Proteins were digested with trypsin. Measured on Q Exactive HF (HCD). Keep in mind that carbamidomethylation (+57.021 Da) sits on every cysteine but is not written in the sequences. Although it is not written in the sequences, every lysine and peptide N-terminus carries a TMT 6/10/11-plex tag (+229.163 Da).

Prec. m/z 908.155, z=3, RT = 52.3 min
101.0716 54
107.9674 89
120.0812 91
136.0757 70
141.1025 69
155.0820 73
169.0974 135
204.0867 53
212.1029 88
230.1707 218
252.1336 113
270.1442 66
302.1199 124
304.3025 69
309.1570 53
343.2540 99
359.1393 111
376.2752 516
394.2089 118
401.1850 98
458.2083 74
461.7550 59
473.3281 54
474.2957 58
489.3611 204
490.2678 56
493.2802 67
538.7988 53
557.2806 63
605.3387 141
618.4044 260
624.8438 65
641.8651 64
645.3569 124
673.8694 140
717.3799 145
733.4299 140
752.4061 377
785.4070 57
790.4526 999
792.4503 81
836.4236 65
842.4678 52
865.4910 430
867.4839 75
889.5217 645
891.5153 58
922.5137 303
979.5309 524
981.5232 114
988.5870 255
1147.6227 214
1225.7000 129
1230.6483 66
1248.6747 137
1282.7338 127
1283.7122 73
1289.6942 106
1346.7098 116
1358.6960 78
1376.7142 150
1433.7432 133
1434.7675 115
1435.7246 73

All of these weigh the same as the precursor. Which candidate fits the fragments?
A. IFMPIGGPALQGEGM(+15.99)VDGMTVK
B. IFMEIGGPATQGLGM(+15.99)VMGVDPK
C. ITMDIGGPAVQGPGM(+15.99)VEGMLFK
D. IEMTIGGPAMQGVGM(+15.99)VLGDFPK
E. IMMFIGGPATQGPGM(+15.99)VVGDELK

Choose E, IMMFIGGPATQGPGM(+15.99)VVGDELK. A count of matched b and y ions gives 2 for A, 3 for B, 2 for C, 6 for D and 22 for E.

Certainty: 0.99
Annotation: 101.0716 immonium Q, 120.0812 immonium F, 141.1025 int. PA-CO, 155.0820 int. GP, 169.0974 int. PA, 212.1029 int. GGP, 230.1707 cleaved tag, 252.1336 int. PAT-H2O, 270.1442 int. PAT, 302.1199 int. PGM(+15.99), 343.2540 b1, 359.1393 int. GPGM(+15.99), 376.2752 y1, 401.1850 int. PGM(+15.99)V, 474.2957 b2, 489.3611 y2, 557.2806 int. PGM(+15.99)VVG, 605.3387 b3, 618.4044 y3, 641.8651 y11-CH4SO++, 645.3569 y10++, 673.8694 y11++, 733.4299 y4, 752.4061 b4, 790.4526 y5, 865.4910 b5, 889.5217 y6, 922.5137 b6, 979.5309 b7, 988.5870 y7, 1147.6227 b9, 1225.7000 y10-CH4SO, 1230.6483 b10-H2O, 1248.6747 b10, 1289.6942 y10, 1346.7098 y11, 1358.6960 b11-H2O, 1376.7142 b11, 1433.7432 b12